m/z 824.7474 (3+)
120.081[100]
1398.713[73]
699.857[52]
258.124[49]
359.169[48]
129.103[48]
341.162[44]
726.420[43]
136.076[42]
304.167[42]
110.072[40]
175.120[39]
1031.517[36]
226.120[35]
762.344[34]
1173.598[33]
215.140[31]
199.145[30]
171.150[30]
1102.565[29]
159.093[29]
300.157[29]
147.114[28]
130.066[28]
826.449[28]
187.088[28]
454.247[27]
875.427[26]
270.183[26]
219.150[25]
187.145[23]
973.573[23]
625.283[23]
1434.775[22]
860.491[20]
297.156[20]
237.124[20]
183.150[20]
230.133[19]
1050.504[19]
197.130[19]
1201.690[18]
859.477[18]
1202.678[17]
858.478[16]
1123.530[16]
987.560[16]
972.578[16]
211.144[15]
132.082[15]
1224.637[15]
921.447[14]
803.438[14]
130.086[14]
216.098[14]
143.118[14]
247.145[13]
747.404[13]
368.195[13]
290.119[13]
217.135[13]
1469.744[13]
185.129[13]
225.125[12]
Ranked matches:
* AWTILEGMTAPQAAGVIHSDFEK, 0.99
PTMs: none
Elemental formula: C111H170N28O34S
Calculated mass: 2471.2155 Da
Mass error: +2.0 ppm
Share of listed intensity explained: 58%
Measured neutral mass: 2471.220 Da
Residues whose order the peaks leave open: A1-W2, I4-T9, P11-Q12, G15-V16, S19-E22
Fragment assignments: H immonium (110.072), F immonium (120.081), y1-H2O (129.103), y2-NH3++ (130.066), y1-NH3 (130.086), y1 (147.114), W immonium (159.093), internal TI-CO (187.145), internal TI-H2O (197.130), internal TI (215.140), internal PQ (226.120), a2 (230.133), b2 (258.124), internal GVI (270.183), internal GMT (290.119), internal APQ (297.156), internal LEG (300.157), b3-H2O (341.162), b3 (359.169), internal APQA (368.195), b4-H2O (454.247), y5 (625.283), y13++ (699.857), y6 (762.344), y7 (875.427), y9 (1031.517), y10 (1102.565), y11 (1173.598), y13 (1398.713), y14 (1469.744)

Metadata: Proteins were digested with trypsin. For these spectra the fragmentation method was HCD.